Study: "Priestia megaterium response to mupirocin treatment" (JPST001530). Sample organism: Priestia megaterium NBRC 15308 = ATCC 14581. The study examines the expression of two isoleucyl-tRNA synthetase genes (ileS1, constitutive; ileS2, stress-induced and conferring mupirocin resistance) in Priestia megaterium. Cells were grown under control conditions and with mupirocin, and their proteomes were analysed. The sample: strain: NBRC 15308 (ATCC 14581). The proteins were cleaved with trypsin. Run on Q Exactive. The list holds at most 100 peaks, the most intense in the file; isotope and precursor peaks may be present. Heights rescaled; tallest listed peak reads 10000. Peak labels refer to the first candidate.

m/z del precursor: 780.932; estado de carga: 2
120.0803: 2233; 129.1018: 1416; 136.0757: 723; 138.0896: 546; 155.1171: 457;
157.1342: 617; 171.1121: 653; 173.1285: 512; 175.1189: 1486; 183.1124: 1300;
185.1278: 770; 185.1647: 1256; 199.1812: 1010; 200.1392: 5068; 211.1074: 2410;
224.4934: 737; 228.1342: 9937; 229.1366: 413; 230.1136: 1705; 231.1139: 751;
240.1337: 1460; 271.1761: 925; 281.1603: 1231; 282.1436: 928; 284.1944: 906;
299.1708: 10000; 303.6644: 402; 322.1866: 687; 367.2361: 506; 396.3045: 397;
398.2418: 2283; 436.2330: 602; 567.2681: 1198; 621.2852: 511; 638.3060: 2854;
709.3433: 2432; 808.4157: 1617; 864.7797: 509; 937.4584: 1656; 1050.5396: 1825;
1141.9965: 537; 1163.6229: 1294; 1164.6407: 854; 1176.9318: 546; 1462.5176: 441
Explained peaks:
120.0803 → F immonium
157.1342 → LA-28 internal
171.1121 → AV internal
175.1189 → y1
185.1278 → LA internal
200.1392 → a2
211.1074 → b2-17
228.1342 → b2
229.1366 → b2 isotope
271.1761 → a3
281.1603 → b3-18
282.1436 → b3-17
284.1944 → LAV internal
299.1708 → b3
322.1866 → y2
398.2418 → b4
436.2330 → y3
567.2681 → y4
621.2852 → y5-17
638.3060 → y5
709.3433 → y6
808.4157 → y7
937.4584 → y8
1050.5396 → y9
1163.6229 → y10
Possible sequences:
- NLAVIIEVAAMNFR, probability 0.99
Modified residues: none | Monoisotopic mass: 1559.8494 Da | Intensity explained: 77% | Bond coverage: 12 of 13 | Measured neutral mass: 1559.849 Da | Residues whose order the peaks leave open: N1-L2